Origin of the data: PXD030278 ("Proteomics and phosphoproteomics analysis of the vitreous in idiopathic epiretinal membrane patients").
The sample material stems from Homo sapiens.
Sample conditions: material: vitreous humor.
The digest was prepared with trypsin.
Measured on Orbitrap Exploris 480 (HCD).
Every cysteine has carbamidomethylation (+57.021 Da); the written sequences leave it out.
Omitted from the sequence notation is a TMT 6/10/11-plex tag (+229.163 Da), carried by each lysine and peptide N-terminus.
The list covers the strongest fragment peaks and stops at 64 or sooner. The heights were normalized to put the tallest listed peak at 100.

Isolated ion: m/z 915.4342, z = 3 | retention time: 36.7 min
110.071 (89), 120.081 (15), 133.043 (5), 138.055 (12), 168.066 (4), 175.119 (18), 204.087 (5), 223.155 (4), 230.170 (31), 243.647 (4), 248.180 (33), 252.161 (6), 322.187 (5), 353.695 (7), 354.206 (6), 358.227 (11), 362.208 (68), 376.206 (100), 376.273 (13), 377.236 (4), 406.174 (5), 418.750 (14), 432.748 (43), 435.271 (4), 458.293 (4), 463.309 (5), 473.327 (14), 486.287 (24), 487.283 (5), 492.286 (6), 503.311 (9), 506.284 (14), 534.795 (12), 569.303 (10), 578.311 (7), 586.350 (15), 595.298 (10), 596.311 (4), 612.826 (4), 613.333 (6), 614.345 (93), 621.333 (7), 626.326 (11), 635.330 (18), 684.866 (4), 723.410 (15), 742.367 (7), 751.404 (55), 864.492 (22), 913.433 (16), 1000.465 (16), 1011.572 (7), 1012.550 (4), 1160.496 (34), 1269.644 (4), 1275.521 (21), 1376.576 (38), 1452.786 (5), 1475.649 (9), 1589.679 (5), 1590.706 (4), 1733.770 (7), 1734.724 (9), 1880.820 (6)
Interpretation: QQQHLFGSNVTDCSGNFCLFR
Est. probability: 0.99
Other possibilities: none found
Modifications: only the fixed ones
Calculated monoisotopic mass: 2743.2798 Da
Precursor error: +0.4 ppm
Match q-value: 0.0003
Source protein: Serotransferrin (TF, P02787)
Protein positions: 622-642
Taxon: Homo sapiens
Order not shown by the fragments: G15-N16
Fragment matches:
110.071 89 imm(H)
120.081 15 imm(F)
133.043 5 imm(C(cam))
138.055 12 ?
168.066 4 ?
175.119 18 y1
204.087 5 ?
223.155 4 ?
230.170 31 whole tag
243.647 4 ?
248.180 33 ?
252.161 6 ?
322.187 5 y2
353.695 7 ?
354.206 6 ?
358.227 11 b1
362.208 68 ?
376.206 100 b4^2+
376.273 13 ?
377.236 4 ?
406.174 5 int. FGSN
418.750 14 ?
432.748 43 b5^2+
435.271 4 y3
458.293 4 a2
463.309 5 ?
473.327 14 ?
486.287 24 b2
487.283 5 ?
492.286 6 ?
503.311 9 ?
506.284 14 b6^2+
534.795 12 b7^2+
569.303 10 b8-H2O^2+
578.311 7 b8^2+
586.350 15 a3
595.298 10 y4
596.311 4 ?
612.826 4 ?
613.333 6 ?
614.345 93 b3
621.333 7 ?
626.326 11 b9-H2O^2+
635.330 18 b9^2+
684.866 4 b10^2+
723.410 15 a4
742.367 7 y5
751.404 55 b4
864.492 22 b5
913.433 16 y7
1000.465 16 y8
1011.572 7 ?
1012.550 4 ?
1160.496 34 y9
1269.644 4 b9
1275.521 21 y10
1376.576 38 y11
1452.786 5 ?
1475.649 9 y12
1589.679 5 y13
1590.706 4 ?
1733.770 7 ?
1734.724 9 ?
1880.820 6 y16